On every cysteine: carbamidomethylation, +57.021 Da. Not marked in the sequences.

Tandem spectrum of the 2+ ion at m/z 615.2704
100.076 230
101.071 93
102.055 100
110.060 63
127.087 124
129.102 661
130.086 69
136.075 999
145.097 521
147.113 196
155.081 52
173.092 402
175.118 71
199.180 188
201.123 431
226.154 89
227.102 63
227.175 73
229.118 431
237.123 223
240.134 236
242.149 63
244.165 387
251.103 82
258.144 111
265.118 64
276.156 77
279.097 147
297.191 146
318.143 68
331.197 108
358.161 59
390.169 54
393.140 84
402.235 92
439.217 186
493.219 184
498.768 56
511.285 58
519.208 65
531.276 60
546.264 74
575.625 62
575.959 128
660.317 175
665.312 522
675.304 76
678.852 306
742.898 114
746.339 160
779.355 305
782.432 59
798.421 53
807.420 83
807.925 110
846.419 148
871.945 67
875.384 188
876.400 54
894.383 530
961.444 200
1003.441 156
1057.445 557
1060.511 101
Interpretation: ATYDNPEYEK (confidence 0.99)
Intensity explained: 47%; Cleavages seen: 7 of 9; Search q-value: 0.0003; Taxon: Marchantia polymorpha; Order taken from the database: A1-T2, P6-E7
Fragment matches: y1 (147.113), y2 (276.156), y3 (439.217), y5 (665.312), y6 (779.355), y7 (894.383), y8 (1057.445), b2 (173.092), y1-H2O (129.102), y1-NH3 (130.086), y2-H2O (258.144), b2-H2O (155.081), b3-H2O (318.143), a2 (145.097), int YDN (393.140), int PEYE (519.208), imm(E) (102.055), imm(Y) (136.075)
Probable co-eluting peptide: LLQEAEEQNR [z=2] - y1 (175.118), b2 (227.175), y4 (546.264), y5 (675.304), y6 (746.339), y7 (875.384), y8 (1003.441)

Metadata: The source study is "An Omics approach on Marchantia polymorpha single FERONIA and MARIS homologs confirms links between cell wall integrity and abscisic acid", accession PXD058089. Sample origin: Marchantia polymorpha. Protein cleavage by trypsin. Measured on Q Exactive Plus (HCD).